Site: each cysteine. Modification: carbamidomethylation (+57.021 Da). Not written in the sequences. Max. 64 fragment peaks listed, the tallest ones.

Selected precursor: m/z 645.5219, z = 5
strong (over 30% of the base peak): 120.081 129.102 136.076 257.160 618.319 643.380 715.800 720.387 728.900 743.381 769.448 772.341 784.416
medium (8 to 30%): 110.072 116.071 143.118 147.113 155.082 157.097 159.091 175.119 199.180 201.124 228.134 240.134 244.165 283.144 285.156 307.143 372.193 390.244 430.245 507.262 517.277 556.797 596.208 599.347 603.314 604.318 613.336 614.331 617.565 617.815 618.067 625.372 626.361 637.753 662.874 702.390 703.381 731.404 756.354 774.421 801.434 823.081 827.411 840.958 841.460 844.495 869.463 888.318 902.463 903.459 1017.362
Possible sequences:
1) KQFVQVTSHGIVDQLLGVEKEYECECK (confident)
Mods: only the fixed ones
Molecular formula: C140H223N37O46S2
Monoisotopic mass: 3222.5689 Da
Intensity explained: 46%
Bonds covered: 14 of 26
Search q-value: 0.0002
Protein's organism: Tenebrio molitor
Neutral mass: 3222.573 Da
Ion assignments: y(11)++ at 715.80; y(1)-H2O at 129.10; b(14)++ at 784.42; b(2)-H2O++ at 120.08; y(12)++ at 772.34; imm. Y at 136.08; b(13)++ at 720.39; b(2) at 257.16; y(7) at 1017.36; b(2)-NH3 at 240.13; b(11)++ at 613.34; y(2) at 307.14; b(12)++ at 662.87; b(10)++ at 556.80; y(1) at 147.11; b(15)++ 13C at 841.46; y(6) at 888.32; imm. H at 110.07; b(15)++ at 840.96; b(5)-NH3 at 614.33; y(9)++ at 637.75; y(4) at 596.21

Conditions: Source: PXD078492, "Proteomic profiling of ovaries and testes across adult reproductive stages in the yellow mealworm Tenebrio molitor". Derived from Tenebrio molitor. Sample details: material: ovary; time: 1 days post-eclosion. The protease used was trypsin. These are HCD spectra acquired on Q Exactive HF.